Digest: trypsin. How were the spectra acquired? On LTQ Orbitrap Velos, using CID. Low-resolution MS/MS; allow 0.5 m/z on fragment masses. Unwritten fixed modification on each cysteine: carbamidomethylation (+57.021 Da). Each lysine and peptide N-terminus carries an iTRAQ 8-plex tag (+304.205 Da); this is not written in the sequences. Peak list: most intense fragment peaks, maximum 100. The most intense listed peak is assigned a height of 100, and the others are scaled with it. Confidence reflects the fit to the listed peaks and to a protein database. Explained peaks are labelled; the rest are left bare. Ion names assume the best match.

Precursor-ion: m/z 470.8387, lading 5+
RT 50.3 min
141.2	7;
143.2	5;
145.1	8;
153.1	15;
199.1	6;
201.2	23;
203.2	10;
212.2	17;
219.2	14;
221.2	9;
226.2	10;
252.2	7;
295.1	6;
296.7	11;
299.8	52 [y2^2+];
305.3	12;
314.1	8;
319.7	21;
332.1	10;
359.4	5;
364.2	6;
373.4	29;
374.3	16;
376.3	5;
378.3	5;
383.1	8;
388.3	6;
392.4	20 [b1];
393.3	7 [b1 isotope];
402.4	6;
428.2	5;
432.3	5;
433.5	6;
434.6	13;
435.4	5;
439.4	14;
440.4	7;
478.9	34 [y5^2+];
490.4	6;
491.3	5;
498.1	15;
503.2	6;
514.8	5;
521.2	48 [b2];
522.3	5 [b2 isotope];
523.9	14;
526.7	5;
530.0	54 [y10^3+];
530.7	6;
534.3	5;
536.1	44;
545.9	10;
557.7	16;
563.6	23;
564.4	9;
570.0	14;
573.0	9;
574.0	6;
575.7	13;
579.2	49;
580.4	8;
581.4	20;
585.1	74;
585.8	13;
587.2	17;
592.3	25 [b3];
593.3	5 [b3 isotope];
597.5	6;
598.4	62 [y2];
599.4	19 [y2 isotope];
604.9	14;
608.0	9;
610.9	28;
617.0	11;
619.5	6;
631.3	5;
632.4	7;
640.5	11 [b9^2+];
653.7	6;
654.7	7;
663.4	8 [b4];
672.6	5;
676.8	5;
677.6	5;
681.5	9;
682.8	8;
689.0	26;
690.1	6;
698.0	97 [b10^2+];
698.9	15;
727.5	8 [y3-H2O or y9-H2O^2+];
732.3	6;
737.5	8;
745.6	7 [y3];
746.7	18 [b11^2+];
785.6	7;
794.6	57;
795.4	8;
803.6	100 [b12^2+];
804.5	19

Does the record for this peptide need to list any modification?
None to report.

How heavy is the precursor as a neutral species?
2349.157 Da [(m/z − 1.00728) × 5].

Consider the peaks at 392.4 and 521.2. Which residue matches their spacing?
Peak-to-peak difference 128.8; matches glutamate (E), residue mass 129.0.

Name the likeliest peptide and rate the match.
SEAATDREDDPNFFK (confidence 99%)

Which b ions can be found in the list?
b1, b2, b3, b4, b9, b10, b11 and b12.